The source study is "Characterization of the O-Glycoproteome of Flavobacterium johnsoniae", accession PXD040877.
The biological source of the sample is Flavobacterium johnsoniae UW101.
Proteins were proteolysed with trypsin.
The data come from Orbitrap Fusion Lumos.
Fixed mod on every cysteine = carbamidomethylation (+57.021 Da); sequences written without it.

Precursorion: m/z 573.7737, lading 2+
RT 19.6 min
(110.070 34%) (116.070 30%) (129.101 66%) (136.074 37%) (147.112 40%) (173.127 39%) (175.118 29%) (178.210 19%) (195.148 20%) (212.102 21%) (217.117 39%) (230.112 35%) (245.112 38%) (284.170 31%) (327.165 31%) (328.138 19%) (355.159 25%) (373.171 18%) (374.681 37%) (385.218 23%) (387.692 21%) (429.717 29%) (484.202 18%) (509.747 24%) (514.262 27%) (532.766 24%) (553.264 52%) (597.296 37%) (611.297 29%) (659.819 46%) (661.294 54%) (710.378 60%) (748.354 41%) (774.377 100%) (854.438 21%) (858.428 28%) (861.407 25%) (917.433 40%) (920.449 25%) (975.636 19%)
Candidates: {"GATE[Methyl]LM[Oxidation]ETHK": "90%"}
PTMs: methylation on E4 and oxidation on M6
Error: -5.1 ppm
Matched intensity: 49%
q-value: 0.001
Source protein: Thioredoxin family protein (Fjoh_0571, A5FMG8)
Location: 154-163
Residues whose order the peaks leave open: G1-A2
Matched peaks: 147.112 y(1), 284.170 y(2), 385.218 y(3), 514.262 y(4), 661.294 y(5), 774.377 y(6), 387.692 y(6)^2, 917.433 y(7), 509.747 y(8)^2, 230.112 b(3), 373.171 b(4), 129.101 y(1)-18, 597.296 y(5)-64, 710.378 y(6)-64, 212.102 b(3)-18, 355.159 b(4)-18, 110.070 immonium H